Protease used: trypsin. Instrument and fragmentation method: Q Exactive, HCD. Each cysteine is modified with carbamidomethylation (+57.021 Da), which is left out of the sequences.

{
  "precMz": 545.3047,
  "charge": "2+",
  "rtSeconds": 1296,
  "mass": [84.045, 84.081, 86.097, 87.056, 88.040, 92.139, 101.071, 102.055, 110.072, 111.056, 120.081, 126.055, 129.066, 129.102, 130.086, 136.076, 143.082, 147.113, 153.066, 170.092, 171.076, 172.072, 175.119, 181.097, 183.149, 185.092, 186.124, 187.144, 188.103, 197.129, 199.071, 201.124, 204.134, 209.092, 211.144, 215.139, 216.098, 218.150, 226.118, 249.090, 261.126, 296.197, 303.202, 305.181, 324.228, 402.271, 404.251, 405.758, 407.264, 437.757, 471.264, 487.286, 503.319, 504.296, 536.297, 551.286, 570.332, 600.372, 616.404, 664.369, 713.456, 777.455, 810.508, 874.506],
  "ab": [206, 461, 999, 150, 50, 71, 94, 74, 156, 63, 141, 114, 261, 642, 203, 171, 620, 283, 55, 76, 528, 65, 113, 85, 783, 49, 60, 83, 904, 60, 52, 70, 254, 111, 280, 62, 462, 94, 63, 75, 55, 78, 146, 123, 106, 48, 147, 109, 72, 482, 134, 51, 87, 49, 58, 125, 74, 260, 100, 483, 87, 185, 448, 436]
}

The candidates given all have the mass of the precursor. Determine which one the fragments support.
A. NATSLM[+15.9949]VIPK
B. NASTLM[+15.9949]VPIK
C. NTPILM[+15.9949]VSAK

Choice C (NTPILM[+15.9949]VSAK). The number of matched b and y ions is 1 for A, 1 for B and 10 for C.

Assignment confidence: 99%
Peak assignments: 147.113 is y1; 218.150 is y2; 305.181 is y3; 404.251 is y4; 551.286 is y5; 664.369 is y6; 777.455 is y7; 874.506 is y8; 437.757 is y8(2+); 216.098 is b2; 129.102 is y1-H2O; 130.086 is y1-NH3; 201.124 is y2-NH3; 487.286 is y5-CH4SO; 600.372 is y6-CH4SO; 713.456 is y7-CH4SO; 810.508 is y8-CH4SO; 405.758 is y8-CH4SO(2+); 199.071 is b2-NH3; 87.056 is a1; 188.103 is a2; 536.297 is parent-H2O(2+); 183.149 is PI-CO internal; 211.144 is PI internal; 261.126 is LM[+15.9949] internal; 324.228 is PIL internal; 471.264 is PILM[+15.9949] internal; 570.332 is PILM[+15.9949]V internal; 84.081 is imm K-NH3; 86.097 is imm L/I